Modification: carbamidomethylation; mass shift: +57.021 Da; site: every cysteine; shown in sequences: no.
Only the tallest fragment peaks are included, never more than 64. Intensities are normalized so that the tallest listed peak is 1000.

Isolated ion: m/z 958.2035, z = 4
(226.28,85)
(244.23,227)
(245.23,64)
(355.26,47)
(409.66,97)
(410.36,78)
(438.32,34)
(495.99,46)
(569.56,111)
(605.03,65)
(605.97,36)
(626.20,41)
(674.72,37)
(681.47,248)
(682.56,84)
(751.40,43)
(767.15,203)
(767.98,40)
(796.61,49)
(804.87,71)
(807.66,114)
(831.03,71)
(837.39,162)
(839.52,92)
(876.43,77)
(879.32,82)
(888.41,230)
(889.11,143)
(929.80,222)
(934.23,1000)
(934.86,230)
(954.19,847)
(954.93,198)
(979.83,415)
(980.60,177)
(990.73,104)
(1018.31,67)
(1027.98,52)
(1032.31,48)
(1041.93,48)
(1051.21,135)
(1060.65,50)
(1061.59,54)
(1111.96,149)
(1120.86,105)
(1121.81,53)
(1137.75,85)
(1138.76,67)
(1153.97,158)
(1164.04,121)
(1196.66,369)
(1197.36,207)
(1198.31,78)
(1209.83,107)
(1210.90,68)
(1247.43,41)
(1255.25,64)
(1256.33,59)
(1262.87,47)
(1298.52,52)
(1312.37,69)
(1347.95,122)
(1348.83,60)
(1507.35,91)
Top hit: S(ph)PQNSHSHSTPSSSVRPNSPSPTALAFGDHPIVQPK at M+1
Certainty: long shot, 25%
Alternatives: SPQNSHSHST(ph)PSSSVRPNSPSPTALAFGDHPIVQPK at M+1 - long shot, 15%; SPQNSHSHSTPSSSVRPNS(ph)PSPTALAFGDHPIVQPK at M+1 - long shot, 10%; SPQNSHS(ph)HSTPSSSVRPNSPSPTALAFGDHPIVQPK at M+1 - long shot, 5%
Same sequence; the site is what is uncertain.
Ions assigned, taking the likeliest candidate: 226.28 (y2-H2O+), 244.23 (y2+), 355.26 (y3-NH3+), 409.66 (b7++ or y7++), 495.99 (y9++), 569.56 (y10++), 605.03 (y11++), 681.47 (y6+), 682.56 (y6+ 13C), 751.40 (b14++), 839.52 (y16++), 888.41 (y17++), 979.83 (y19-H2O++), 990.73 (y9+), 1137.75 (y10+), 1138.76 (y10+ 13C)

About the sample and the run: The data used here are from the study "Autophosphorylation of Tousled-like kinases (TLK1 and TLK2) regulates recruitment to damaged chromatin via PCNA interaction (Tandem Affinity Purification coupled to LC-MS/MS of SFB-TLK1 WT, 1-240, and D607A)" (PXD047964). The sample under study is from Homo sapiens. Sample conditions: strain: HEK293T; material: cells; treatment: tandem affinity purification with SFB-TLK1 bait; extract: streptavidin and S-protein affinity purified complexes. Protease: trypsin. These spectra were measured on Orbitrap Fusion Lumos. Low-resolution MS/MS; allow 0.5 m/z on fragment masses.